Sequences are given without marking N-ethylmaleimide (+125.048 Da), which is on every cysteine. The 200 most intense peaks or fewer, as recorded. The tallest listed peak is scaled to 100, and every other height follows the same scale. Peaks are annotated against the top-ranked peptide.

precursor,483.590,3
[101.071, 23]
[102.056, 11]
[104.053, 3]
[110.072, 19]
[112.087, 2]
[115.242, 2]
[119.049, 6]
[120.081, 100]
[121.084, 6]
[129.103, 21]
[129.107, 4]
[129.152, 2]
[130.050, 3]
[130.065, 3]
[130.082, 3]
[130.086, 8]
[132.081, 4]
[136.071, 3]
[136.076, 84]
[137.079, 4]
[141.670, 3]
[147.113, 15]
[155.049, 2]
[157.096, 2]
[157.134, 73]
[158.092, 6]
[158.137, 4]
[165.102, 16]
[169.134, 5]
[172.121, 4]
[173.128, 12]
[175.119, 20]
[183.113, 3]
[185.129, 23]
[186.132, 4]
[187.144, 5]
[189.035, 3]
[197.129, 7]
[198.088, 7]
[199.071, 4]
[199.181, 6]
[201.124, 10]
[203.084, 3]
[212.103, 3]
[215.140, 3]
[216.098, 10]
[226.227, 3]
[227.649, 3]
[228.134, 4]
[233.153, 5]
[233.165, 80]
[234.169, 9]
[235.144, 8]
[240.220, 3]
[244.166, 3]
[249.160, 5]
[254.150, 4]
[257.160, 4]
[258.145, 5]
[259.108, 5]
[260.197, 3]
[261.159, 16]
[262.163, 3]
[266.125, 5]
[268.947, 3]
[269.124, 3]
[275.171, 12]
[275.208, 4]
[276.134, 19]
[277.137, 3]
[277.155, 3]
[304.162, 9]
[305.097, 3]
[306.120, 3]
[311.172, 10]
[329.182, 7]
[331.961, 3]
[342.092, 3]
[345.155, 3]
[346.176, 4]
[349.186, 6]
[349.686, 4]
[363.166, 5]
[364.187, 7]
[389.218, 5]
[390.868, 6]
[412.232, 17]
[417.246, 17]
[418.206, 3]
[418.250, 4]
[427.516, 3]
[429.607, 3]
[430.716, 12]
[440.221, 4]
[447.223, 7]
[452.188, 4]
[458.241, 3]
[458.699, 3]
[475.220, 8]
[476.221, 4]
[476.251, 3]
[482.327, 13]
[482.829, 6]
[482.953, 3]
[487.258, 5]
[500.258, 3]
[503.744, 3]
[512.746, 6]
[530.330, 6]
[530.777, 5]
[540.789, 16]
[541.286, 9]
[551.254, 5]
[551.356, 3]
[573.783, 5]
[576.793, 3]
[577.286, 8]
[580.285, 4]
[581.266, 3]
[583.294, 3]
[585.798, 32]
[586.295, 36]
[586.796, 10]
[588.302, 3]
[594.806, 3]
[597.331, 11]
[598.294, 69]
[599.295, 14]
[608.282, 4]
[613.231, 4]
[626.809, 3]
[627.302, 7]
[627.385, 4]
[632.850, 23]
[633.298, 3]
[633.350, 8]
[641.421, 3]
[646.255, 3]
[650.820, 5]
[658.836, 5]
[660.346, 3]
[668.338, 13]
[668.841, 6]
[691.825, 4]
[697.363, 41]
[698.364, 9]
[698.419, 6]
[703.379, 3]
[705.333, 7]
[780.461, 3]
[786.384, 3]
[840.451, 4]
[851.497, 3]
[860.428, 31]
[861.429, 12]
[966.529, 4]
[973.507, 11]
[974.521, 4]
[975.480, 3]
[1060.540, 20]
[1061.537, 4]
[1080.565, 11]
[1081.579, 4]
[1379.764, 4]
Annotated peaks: y1 147.11; y2 275.17; y3 412.23; y5 598.29; y6 697.36; y6(2+) 349.19; y7 860.43; y7(2+) 430.72; y8 973.51; y8(2+) 487.26; y9 1060.54; y9(2+) 530.78; y10(2+) 594.81; y11(2+) 668.34; b2 261.16; b3 389.22; b4 476.25; y1-H2O 129.10; y1-NH3 130.09; y2-H2O 257.16; y2-NH3 258.15; y5-H2O 580.29; y5-NH3 581.27; y10-H2O(2+) 585.80; y10-NH3(2+) 586.30; b4-H2O 458.24; a2 233.17; internal VG 157.10; internal SL-CO 173.13; internal SL-H2O 183.11; internal QS-H2O 198.09; internal SL 201.12; internal QS 216.10; internal LY-CO 249.16; internal HQ 266.13; internal FQ 276.13; internal LY 277.16; internal QSL-H2O 311.17; internal QSL 329.18; internal FQS-H2O 345.16; internal SLY-H2O 346.18; internal FQS 363.17; internal SLY 364.19; internal GEHQ 452.19; Q immonium 101.07; E immonium 102.06; H immonium 110.07; F immonium 120.08; Y immonium 136.08; F immonium M+1 121.08; Y immonium M+1 137.08; a2 M+1 234.17; b2 M+1 262.16; internal FQ M+1 277.14; y6(2+) M+1 349.69; y10-NH3(2+) M+1 586.80; y5 M+1 599.30; y11(2+) M+1 668.84; y6 M+1 698.36; y9 M+1 1061.54
Top hit: LFQSLYVGEHQK
Confidence: very strong, 99%
Mods: none | Intensity explained: 59% | Observed mass: 1447.748 Da
Likely interfering peptide: QLLHVEHPNSDEILER/4 at m/z 483.00, with y1 175.12; y2 304.16; y3 417.25; y4 530.33; y7 861.43; y8 975.48

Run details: Derived from Drosophila melanogaster. Sample details: strain: S2R+; material: cells; genotype: control knockdown (lacZ dsRNA). Digested with trypsin. The peptide ions were fragmented by HCD; the mass spectrometer was Q Exactive Plus.